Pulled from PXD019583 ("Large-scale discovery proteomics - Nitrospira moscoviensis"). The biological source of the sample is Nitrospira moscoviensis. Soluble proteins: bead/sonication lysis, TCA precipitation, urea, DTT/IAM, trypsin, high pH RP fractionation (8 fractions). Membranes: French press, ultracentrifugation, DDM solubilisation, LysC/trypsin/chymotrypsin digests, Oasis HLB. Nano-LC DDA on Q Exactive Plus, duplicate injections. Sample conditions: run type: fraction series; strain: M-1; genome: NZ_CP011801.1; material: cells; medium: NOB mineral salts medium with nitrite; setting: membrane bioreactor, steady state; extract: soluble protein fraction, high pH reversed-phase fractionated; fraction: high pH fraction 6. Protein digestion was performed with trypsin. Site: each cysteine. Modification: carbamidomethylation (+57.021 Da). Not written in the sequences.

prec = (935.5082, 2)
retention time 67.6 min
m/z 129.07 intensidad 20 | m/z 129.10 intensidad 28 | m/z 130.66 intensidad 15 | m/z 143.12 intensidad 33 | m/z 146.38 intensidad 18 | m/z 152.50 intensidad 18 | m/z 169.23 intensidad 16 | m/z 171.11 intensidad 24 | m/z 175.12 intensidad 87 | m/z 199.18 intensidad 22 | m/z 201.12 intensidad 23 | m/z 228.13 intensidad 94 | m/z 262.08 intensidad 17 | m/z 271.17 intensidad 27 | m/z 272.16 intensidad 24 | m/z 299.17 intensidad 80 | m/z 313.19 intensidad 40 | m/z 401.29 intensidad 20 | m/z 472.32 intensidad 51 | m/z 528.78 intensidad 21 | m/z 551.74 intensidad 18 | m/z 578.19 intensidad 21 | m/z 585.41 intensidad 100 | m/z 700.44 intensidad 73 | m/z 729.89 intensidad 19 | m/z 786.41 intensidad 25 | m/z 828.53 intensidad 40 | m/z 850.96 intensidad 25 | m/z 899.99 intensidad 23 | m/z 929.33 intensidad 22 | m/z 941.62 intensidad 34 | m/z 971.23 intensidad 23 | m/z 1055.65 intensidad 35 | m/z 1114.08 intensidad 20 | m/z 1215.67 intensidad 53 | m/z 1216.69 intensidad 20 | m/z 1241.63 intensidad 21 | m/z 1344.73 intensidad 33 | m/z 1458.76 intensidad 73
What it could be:
#1 AVGALNECNIKDIALIR (prob. 99%)
Mods: only the fixed ones
Error: -6.6 ppm
Matched intensity: 68%
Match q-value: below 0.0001
Source protein: Phosphoenolpyruvate mutase (pepM, A0A0K2G853)
Species: Nitrospira moscoviensis
Measured neutral mass: 1869.002 Da
Residues the ladder does not order: none
What each peak is: [(585.41, "y(5)"), (228.13, "b(3)"), (175.12, "y(1)"), (299.17, "b(4)"), (700.44, "y(6)"), (1458.76, "y(12)"), (1215.67, "y(10)"), (472.32, "y(4)"), (828.53, "y(7)"), (1055.65, "y(9)"), (941.62, "y(8)"), (1344.73, "y(11)"), (143.12, "a(2)"), (271.17, "y(2)-NH3"), (171.11, "b(2)"), (899.99, "y(16)++"), (401.29, "y(3)"), (129.07, "int(GA)"), (729.89, "y(12)++")]